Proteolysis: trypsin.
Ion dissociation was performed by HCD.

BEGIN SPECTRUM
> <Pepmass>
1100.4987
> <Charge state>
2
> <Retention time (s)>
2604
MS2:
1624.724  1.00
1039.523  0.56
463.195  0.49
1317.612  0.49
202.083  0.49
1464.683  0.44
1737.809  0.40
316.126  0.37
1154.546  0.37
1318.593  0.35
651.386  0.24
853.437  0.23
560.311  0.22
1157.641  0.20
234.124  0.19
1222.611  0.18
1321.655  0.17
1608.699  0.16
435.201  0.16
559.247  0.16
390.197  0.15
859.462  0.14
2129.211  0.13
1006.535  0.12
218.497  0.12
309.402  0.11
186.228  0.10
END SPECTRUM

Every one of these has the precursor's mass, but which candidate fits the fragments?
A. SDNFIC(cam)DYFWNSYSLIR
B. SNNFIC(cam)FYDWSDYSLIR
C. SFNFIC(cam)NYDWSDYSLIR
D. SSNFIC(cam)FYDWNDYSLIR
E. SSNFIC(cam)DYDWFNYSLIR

B: SNNFIC(cam)FYDWSDYSLIR.

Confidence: very strong, 99%
Interpreted peaks: [(202.083, "b2"), (316.126, "b3"), (435.201, "a4"), (463.195, "b4"), (559.247, "b5-NH3"), (651.386, "y5"), (853.437, "y7"), (1039.523, "y8"), (1154.546, "y9"), (1317.612, "y10"), (1464.683, "y11"), (1624.724, "y12"), (1737.809, "y13")]